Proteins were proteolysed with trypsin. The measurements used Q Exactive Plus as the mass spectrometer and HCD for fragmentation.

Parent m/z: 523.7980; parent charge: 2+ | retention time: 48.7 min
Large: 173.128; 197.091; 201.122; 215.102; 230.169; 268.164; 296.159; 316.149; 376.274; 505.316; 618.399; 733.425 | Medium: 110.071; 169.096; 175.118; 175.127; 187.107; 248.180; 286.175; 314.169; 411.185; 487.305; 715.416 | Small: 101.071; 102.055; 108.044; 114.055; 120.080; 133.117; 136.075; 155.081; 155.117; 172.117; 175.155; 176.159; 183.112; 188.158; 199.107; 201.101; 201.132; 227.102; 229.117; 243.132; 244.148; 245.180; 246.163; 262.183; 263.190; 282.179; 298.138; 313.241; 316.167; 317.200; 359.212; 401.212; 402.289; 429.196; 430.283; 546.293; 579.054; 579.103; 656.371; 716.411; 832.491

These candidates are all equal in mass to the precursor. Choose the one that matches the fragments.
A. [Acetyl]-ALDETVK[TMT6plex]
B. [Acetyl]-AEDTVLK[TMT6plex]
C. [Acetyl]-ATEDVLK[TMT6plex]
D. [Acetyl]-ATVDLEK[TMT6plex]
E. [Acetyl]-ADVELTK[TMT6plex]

D, i.e. [Acetyl]-ATVDLEK[TMT6plex]. Ion types: b and y; matched: 2 for A, 2 for B, 4 for C, 9 for D and 2 for E.

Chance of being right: 99%
Annotation: 376.274 -> y1, 505.316 -> y2, 618.399 -> y3, 733.425 -> y4, 832.491 -> y5, 114.055 -> b1, 215.102 -> b2, 314.169 -> b3, 429.196 -> b4, 487.305 -> y2-H2O, 715.416 -> y4-H2O, 197.091 -> b2-H2O, 296.159 -> b3-H2O, 411.185 -> b4-H2O, 187.107 -> a2, 286.175 -> a3, 173.128 -> internal-TV-CO, 183.112 -> internal-TV-H2O, 201.122 -> internal-TV, 229.117 -> internal-DL, 243.132 -> internal-LE, 298.138 -> internal-TVD-H2O, 316.149 -> internal-TVD, 102.055 -> immonium E, 230.169 -> tag ion